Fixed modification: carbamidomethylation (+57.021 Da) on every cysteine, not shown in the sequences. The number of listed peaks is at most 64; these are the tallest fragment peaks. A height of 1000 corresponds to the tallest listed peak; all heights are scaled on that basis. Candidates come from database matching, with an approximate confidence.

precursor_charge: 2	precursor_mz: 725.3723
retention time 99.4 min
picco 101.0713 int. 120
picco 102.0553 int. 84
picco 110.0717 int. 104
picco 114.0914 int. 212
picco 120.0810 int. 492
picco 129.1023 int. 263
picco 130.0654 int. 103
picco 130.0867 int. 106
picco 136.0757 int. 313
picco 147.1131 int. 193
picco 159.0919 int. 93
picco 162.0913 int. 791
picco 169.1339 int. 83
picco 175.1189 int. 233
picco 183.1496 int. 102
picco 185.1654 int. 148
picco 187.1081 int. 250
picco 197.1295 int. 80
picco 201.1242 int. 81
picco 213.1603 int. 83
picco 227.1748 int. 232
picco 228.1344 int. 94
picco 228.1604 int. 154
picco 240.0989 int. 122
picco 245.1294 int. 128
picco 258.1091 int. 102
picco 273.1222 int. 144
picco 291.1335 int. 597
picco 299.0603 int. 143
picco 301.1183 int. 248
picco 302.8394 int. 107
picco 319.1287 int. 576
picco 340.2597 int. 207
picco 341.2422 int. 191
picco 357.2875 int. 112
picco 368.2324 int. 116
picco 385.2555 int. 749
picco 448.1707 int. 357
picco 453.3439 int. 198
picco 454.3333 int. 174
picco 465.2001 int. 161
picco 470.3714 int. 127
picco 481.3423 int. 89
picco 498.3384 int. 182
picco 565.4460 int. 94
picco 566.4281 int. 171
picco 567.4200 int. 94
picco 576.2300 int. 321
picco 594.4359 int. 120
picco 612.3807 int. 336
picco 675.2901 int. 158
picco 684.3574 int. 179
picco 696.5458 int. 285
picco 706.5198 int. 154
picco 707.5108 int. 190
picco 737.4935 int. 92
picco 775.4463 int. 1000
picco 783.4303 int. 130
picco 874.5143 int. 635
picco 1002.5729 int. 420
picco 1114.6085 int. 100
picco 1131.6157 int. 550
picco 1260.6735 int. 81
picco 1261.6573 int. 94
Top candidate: [+42.0106]-FEEQVYNIPIR (strong, 85%)
Elemental formula: C67H100N16O20
Explained intensity: 58%
Bonds covered: 8 of 10
Protein match: Cadherin-17 (Cdh17, Q9R100)
Observed mass: 1448.730 Da
Identified fragments:
101.0713	immonium Q
102.0553	immonium E
120.0810	immonium F
136.0757	immonium Y
162.0913	a1
175.1189	y1
228.1344	internal QV
240.0989	internal EQ-18
258.1091	internal EQ
291.1335	a2
301.1183	b2-18
319.1287	b2
368.2324	y3-17
385.2555	y3
448.1707	b3
498.3384	y4
576.2300	b4
612.3807	y5
775.4463	y6
874.5143	y7
1002.5729	y8
1131.6157	y9

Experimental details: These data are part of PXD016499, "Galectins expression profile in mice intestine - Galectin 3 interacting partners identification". This sample is of Mus musculus origin. The sample: strain: C57BL/6; material: jejunum enterocytes. Protein digestion was performed with trypsin. Ion dissociation was performed by HCD.